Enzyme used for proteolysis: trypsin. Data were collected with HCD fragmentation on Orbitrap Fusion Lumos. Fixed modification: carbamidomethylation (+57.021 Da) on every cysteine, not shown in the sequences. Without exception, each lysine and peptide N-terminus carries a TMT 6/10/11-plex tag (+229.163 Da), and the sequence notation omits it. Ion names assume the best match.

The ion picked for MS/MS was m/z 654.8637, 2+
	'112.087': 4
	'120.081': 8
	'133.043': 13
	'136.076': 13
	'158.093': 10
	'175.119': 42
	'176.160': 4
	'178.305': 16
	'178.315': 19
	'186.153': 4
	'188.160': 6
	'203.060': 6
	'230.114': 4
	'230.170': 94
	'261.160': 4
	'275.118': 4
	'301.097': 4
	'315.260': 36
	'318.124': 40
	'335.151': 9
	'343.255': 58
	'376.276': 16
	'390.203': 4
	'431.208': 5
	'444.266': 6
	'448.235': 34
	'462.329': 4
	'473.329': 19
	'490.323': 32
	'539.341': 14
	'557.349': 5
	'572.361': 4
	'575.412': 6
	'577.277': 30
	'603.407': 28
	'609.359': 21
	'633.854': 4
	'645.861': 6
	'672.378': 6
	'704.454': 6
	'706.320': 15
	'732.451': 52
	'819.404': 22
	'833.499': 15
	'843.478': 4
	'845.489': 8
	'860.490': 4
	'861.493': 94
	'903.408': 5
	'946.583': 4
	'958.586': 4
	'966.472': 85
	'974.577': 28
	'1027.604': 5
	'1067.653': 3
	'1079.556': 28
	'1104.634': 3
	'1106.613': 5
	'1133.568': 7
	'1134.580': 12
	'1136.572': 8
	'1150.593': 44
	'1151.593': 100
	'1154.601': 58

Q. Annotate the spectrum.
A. 175.119 (y_1), 335.151 (y_2), 448.235 (y_3), 577.277 (y_4), 706.320 (y_5), 819.404 (y_6), 966.472 (y_7), 343.255 (b_1), 490.323 (b_2), 603.407 (b_3), 732.451 (b_4), 861.493 (b_5), 974.577 (b_6), 158.093 (y_1-NH3), 318.124 (y_2-NH3), 431.208 (y_3-NH3), 843.478 (b_5-H2O), 315.260 (a_1), 462.329 (a_2), 575.412 (a_3), 704.454 (a_4), 833.499 (a_5), 946.583 (a_6), 645.861 (precursor-H2O 2+), 261.160 (int. FI), 390.203 (int. FIE), 112.087 (immonium R-NH3), 120.081 (immonium F), 133.043 (immonium C(cam)), 230.170 (intact tag)

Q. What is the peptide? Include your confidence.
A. LFIEEICR
Est. probability: 99%